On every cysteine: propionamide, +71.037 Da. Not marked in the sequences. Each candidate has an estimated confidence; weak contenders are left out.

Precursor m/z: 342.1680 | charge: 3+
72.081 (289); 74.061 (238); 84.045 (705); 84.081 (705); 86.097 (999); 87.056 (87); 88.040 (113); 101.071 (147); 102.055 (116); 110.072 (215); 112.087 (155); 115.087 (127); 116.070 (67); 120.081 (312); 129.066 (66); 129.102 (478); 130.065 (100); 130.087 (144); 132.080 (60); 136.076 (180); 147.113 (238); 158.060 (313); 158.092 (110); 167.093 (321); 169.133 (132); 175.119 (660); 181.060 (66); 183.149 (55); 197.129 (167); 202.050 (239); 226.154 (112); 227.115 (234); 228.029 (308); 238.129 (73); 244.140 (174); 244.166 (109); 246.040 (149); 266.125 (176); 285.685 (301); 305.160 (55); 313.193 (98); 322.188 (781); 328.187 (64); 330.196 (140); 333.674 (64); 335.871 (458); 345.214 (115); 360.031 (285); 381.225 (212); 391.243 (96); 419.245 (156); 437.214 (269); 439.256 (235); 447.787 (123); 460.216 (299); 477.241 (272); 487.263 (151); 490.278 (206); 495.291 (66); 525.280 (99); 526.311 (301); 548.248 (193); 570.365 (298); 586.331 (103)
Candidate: SRTDQDFR
Chance of being right: 0.99
Modified residues: none
Formula: C41H65N15O16
Calculated monoisotopic mass: 1023.4734 Da
Precursor mass error: +8.6 ppm
Explained intensity: 31%
Bond coverage: 5 of 7
Taxon: Homo sapiens
Peak assignments: 175.119 is y1, 322.188 is y2, 437.214 is y3, 244.140 is b2, 460.216 is b4, 158.092 is y1-NH3, 305.160 is y2-NH3, 548.248 is y4-NH3, 227.115 is b2-NH3, 74.061 is T immonium, 84.045 is Q-NH3 immonium, 88.040 is D immonium, 101.071 is Q immonium, 112.087 is R-NH3 immonium, 120.081 is F immonium

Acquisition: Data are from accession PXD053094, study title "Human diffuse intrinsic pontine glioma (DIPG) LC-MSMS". The sample under study is from Homo sapiens. Enzyme: trypsin. Recorded with HCD fragmentation (instrument: Q Exactive HF).